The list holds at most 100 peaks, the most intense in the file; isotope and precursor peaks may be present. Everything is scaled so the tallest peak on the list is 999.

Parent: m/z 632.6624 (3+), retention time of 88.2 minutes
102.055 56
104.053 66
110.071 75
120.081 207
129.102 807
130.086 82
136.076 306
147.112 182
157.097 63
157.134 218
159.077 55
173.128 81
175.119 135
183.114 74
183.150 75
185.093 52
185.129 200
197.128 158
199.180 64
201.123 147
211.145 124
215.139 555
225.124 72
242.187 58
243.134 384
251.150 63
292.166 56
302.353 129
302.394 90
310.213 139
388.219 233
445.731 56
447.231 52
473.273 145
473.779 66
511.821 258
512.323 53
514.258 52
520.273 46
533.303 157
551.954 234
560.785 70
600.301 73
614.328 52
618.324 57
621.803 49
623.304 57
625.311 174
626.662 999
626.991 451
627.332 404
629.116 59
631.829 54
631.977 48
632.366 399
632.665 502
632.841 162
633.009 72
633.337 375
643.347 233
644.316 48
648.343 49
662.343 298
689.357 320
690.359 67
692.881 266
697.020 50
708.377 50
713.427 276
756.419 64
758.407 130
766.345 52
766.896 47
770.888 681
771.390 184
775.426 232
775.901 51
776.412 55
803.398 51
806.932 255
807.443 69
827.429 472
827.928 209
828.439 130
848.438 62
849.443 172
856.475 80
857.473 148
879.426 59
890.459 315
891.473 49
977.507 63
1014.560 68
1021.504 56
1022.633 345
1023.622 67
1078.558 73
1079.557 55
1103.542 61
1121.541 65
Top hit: ELIYKEVMDLEERTK
Est. probability: 99%
Modified residues: none
Elemental formula: C83H138N20O28S
Mass error: -3.0 ppm
Bond coverage: 11 of 14
Taxon: Homo sapiens
Residues the ladder does not order: E1-L2, E12-T14
Fragment annotation:
147.112	y1+
533.303	y4+
662.343	y5+
775.426	y6+
388.219	y6++
890.459	y7+
445.731	y7++
1021.504	y8+
560.785	y9++
625.311	y10++
689.357	y11++
770.888	y12++
514.258	y12+++
827.429	y13++
551.954	y13+++
243.134	b2+
776.412	b6+
1121.541	b9+
129.102	y1-H2O+
130.086	y1-NH3+
225.124	b2-H2O+
758.407	b6-H2O+
857.473	b7-H2O+
1103.542	b9-H2O+
102.055	a1+
215.139	a2+
626.662	parent-H2O+++
632.665	parent+++
292.166	int YK
520.273	int YKEV
104.053	Imm-M
136.076	Imm-Y
626.991	parent-H2O+++ isotope
627.332	parent-H2O+++ 2nd isotope
771.390	y12++ isotope
827.928	y13++ isotope

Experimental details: The origin of the sample is Homo sapiens. Sample details: material: cultured breast cancer cells. enzyme=trypsin. The technique used to fragment the peptides was HCD.